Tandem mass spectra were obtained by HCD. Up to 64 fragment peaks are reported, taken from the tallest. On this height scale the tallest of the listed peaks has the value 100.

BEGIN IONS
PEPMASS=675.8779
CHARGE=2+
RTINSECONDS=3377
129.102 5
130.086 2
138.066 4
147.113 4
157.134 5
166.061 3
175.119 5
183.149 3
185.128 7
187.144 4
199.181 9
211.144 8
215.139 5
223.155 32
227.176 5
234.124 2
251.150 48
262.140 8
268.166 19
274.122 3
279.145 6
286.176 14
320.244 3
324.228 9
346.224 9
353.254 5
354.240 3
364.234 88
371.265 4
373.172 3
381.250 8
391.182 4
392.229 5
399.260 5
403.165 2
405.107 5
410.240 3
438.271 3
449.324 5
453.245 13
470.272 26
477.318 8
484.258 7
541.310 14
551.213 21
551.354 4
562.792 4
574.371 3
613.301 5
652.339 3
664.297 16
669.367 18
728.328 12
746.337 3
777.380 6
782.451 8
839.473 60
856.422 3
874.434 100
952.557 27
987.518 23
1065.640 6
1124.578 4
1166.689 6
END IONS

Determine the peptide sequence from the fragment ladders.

The precursor ion (m/z 675.8779, charge 2+) has a neutral mass of 1349.741 Da.

y-ion series, C-terminus onward, starting at 19.018 (water plus a proton):
y1 147.113: +128.095 = K
y2 262.140: +115.027 = D
y3 391.182: +129.042 = E
y4 551.213: +160.031 = C(+57.02)
y5 664.297: +113.084 = L/I
y6 777.380: +113.083 = L/I
y7 874.434: +97.054 = P
y8 987.518: +113.084 = L/I
y9 1124.578: +137.060 = H
From the last y ion up to MH+: 226.17 = perhaps L/I + L/I

b series, read from the N-terminus, beginning at a proton (1.007):
b2 227.176: +226.169 = perhaps L/I + L/I
b3 364.234: +137.058 = H
b4 477.318: +113.084 = L/I
b5 574.371: +97.053 = P

That gives <gap 226.169>HLPLLC[+57.0215]EDK; these steps do not settle the rest. Mass does not tell L from I, so L stands for either.

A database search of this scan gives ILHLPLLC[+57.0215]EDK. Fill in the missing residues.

The gap of 226.169 is IL, calculated 226.168.
The peptide's calculated mass is 1349.738 Da.

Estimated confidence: very strong
Matched peaks:
  129.10 y1-H2O+
  130.09 y1-NH3+
  147.11 y1+
  183.15 LP-CO internal
  199.18 a2+
  211.14 LP internal
  223.16 LH-CO internal
  227.18 b2+
  251.15 LH internal
  262.14 y2+
  274.12 LC[+57.0215] internal
  324.23 LPL internal
  346.22 b3-H2O+
  364.23 b3+
  373.17 y3-H2O+
  391.18 y3+
  403.17 LC[+57.0215]E internal
  405.11 C[+57.0215]ED internal
  449.32 a4+
  477.32 b4+
  484.26 PLLC[+57.0215] internal
  551.21 y4+
  562.79 y9++
  574.37 b5+
  613.30 PLLC[+57.0215]E internal
  664.30 y5+
  728.33 PLLC[+57.0215]ED internal
  777.38 y6+
  856.42 y7-H2O+
  874.43 y7+
  987.52 y8+
  1124.58 y9+